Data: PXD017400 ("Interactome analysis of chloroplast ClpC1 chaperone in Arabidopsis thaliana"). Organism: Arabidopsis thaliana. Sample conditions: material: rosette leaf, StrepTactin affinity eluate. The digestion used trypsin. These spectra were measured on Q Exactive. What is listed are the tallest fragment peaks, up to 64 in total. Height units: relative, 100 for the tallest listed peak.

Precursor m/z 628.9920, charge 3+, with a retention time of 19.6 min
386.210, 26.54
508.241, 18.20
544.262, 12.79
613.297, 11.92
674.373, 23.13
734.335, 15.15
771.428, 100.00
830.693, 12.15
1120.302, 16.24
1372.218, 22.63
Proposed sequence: MHSKFPASEVPPTETVK
Reliability: uncertain, 60%
Observed mass: 1883.954 Da
Annotated peaks:
y7 771.428
y7^2 386.210
y6 674.373
b9^2 508.241
b5-H2O 613.297